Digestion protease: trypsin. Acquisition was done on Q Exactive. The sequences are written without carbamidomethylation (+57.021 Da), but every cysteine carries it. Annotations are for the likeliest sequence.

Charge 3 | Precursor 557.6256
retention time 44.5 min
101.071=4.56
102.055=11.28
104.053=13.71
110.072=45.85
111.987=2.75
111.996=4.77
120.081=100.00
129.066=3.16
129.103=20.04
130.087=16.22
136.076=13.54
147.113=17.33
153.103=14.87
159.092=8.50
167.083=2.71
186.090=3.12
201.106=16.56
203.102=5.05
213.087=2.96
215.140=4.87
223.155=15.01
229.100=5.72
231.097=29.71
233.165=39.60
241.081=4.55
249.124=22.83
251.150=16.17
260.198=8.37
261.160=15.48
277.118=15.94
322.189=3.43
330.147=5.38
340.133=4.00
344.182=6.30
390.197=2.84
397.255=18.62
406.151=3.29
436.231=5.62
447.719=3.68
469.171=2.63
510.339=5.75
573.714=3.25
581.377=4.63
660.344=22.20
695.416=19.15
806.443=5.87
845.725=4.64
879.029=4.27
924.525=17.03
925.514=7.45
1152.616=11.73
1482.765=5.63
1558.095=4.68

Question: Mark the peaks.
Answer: 147.113 -> y1 +K, 260.198 -> y2 +I, 397.255 -> y3 +H, 510.339 -> y4 +L, 581.377 -> y5 +A, 695.416 -> y6 +N, 924.525 -> y8 +TQ, 1152.616 -> y10 +PM, 261.160 -> b2 +IF, 129.103 -> y1-H2O, 130.087 -> y1-NH3, 806.443 -> y7-NH3, 233.165 -> a2, 201.106 -> internal-PM-CO, 223.155 -> internal-LH-CO, 229.100 -> internal-PM, 249.124 -> internal-FE-CO, 251.150 -> internal-LH, 277.118 -> internal-FE, 322.189 -> internal-ALH, 330.147 -> internal-PMT, 436.231 -> internal-NALH, 101.071 -> immonium Q, 102.055 -> immonium E, 104.053 -> immonium M, 110.072 -> immonium H, 120.081 -> immonium F

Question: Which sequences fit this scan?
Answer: IFEEPMTQNALHIK
Estimated probability: 99%